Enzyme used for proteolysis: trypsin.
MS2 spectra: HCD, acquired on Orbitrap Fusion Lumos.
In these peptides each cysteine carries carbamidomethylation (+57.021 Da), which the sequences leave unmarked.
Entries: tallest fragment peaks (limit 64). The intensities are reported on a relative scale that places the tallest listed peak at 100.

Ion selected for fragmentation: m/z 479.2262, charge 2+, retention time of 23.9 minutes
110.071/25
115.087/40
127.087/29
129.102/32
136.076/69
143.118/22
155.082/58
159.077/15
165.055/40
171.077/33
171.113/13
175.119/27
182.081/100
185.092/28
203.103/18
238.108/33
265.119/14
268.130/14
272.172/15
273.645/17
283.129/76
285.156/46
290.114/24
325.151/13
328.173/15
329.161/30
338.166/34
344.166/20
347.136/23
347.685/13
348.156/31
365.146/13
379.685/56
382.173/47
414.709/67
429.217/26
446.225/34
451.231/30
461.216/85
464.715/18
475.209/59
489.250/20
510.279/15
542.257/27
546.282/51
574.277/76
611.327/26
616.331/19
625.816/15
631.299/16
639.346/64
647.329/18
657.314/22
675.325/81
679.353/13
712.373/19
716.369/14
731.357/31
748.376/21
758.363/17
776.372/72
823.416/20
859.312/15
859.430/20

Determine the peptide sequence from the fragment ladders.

At charge 2+, a precursor m/z of 479.2262 gives a neutral mass of 956.438 Da.

b ions, from the N-terminus, starting at a proton (1.007):
b? 328.173: +327.166 = a gap of unknown composition
b? 475.209: +147.036 = M(+15.99)
b? 574.277: +99.068 = V
b? 675.325: +101.048 = T
b? 776.372: +101.047 = T
From the final b ion to the full peptide (MH+, water subtracted): 163.06 = Y

That gives <gap 327.166>M(ox)VTTY; these steps do not settle the rest.

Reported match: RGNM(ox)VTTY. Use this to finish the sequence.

- RGN: calculated 327.166, observed 327.166
Calculated mass 956.439 Da; observed 956.438 Da.

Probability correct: 0.99
Peaks accounted for:
- immonium Y, 136.076
- y1, 182.081
- b4(2+), 238.108
- y2-18, 265.119
- y2, 283.129
- b3, 328.173
- b6-18(2+), 329.161
- b6(2+), 338.166
- b7-18(2+), 379.685
- b4, 475.209
- b5-64, 510.279
- a5, 546.282
- b5, 574.277
- b6-64, 611.327
- a6, 647.329
- b6-18, 657.314
- b6, 675.325
- b7-64, 712.373
- a7, 748.376
- b7-18, 758.363
- b7, 776.372